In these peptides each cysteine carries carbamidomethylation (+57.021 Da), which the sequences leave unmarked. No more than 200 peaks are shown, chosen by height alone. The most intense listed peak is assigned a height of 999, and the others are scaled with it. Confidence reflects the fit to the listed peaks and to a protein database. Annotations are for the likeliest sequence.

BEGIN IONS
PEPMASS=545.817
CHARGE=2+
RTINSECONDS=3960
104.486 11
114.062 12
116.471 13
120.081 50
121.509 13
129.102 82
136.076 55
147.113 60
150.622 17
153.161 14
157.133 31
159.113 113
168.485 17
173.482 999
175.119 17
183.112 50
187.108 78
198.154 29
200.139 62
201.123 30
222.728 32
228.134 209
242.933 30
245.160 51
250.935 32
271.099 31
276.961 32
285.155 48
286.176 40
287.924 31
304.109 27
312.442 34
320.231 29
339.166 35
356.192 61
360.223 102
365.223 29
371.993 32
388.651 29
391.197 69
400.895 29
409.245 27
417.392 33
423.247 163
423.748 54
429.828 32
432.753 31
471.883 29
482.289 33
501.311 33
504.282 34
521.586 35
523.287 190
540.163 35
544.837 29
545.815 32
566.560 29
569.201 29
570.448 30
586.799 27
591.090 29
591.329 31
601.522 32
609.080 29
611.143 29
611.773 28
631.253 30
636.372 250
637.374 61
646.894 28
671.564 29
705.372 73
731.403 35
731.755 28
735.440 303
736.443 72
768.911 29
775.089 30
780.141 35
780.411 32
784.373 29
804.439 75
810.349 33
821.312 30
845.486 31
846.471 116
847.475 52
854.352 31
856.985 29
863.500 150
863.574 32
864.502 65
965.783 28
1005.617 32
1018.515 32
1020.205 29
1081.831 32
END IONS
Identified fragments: y1 +K at 147.113 | y3 +NV at 360.223 | y4 +Y at 523.287 | y5 +L at 636.372 | y6 +V at 735.440 | y7 +Q at 863.500 | b3 +AGV at 228.134 | b4 +Q at 356.192 | b7 +VLY at 731.403 | y1-H2O at 129.102 | y7-NH3 at 846.471 | b4-NH3 at 339.166 | a3 at 200.139 | precursor++ at 545.815 | int GVQ at 285.155 | int LYN at 391.197 | int QVLY at 504.282 | imm Y at 136.076 | y5 isotope at 637.374 | y6 isotope at 736.443 | y7-NH3 isotope at 847.475 | y7 isotope at 864.502
What it could be:
- AGVQVLYNVK (confidence 99%)
Monoisotopic mass: 1089.6182 Da; Bonds covered: 6 of 9; Protein: Alpha N-terminal protein methyltransferase 1 (CHLRE_06g274400v5, A0A2K3DNL8); Position in protein: 229-238; Taxon: Chlamydomonas reinhardtii; Order not fixed by the main ion series: A1-V3, N8-V9

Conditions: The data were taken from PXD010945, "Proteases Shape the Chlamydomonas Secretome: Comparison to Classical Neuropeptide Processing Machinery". The sample was taken from Chlamydomonas reinhardtii. Sample details: material: soluble secretome of mating gametes; extract: SDS-PAGE gel slice, tryptic digest. Peptides were produced with trypsin as the protease. Data were collected with HCD fragmentation on Orbitrap Fusion.